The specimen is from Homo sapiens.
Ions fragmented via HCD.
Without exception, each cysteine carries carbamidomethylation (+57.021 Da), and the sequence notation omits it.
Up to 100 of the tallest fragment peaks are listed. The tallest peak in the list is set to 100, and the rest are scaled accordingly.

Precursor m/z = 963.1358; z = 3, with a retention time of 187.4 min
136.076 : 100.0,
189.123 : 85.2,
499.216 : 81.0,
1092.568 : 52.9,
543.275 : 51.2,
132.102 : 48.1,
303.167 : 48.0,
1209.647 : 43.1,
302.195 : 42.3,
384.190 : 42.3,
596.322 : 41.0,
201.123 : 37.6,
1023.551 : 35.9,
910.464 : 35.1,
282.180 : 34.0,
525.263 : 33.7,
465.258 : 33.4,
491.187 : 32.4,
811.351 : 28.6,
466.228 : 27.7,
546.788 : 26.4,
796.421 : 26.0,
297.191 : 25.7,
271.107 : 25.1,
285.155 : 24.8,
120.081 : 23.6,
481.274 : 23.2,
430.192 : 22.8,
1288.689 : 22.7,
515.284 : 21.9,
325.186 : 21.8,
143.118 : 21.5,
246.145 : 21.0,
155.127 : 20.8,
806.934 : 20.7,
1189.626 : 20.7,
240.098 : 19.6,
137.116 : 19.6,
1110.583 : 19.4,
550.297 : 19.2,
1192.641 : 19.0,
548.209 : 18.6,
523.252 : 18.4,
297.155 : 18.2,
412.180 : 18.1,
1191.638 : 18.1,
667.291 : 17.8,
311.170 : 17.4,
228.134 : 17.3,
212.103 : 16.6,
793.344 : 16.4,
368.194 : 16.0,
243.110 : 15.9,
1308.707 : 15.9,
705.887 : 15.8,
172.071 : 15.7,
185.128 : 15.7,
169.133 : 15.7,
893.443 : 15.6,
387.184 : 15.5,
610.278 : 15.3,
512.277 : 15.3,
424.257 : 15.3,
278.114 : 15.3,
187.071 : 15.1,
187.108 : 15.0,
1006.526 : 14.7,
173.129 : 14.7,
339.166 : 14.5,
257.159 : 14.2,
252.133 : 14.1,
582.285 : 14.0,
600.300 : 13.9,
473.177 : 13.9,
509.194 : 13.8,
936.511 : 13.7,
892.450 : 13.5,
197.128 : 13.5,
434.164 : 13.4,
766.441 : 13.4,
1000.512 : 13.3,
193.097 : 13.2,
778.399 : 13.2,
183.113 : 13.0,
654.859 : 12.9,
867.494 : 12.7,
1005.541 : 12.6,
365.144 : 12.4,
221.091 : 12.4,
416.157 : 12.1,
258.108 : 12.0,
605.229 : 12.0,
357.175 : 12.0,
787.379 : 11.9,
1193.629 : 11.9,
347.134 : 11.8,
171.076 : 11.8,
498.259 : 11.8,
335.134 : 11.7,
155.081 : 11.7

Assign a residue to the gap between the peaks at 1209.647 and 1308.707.
The observed gap, 99.060, agrees with the residue mass of valine (V), 99.068.

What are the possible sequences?
LSGEGVGPVNISVVTSSVSSGYGSGSGYGGGL [very high, 99%]

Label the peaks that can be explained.
132.102 = y1 | 136.076 = Imm-Y | 155.081 = internal GP | 169.133 = internal PV-CO | 172.071 = internal GGG | 173.129 = a2 | 183.113 = b2-H2O | 187.071 = internal GE | 187.108 = internal SV | 189.123 = y2 | 193.097 = internal GY-CO | 197.128 = internal PV | 201.123 = b2 | 221.091 = internal GY | 228.134 = y3-H2O | 246.145 = y3 | 278.114 = internal GYG | 285.155 = y4-H2O | 303.167 = y4 | 311.170 = internal PVN | 335.134 = internal GYGG | 365.144 = internal SGYG | 368.194 = internal GPVN | 387.184 = b4 | 424.257 = internal PVNI | 466.228 = y5 | 515.284 = a6 | 523.252 = y6 | 525.263 = b6-H2O | 543.275 = b6 | 582.285 = b7-H2O | 600.300 = b7 | 610.278 = y7 | 793.344 = y10-H2O | 796.421 = b9 | 811.351 = y10 | 892.450 = b10-H2O | 893.443 = b10-NH3 | 910.464 = b10 | 1005.541 = b11-H2O | 1006.526 = b11-NH3 | 1023.551 = b11 | 1092.568 = b12-H2O | 1110.583 = b12 | 1191.638 = b13-H2O | 1192.641 = b13-H2O 13C | 1209.647 = b13 | 1308.707 = b14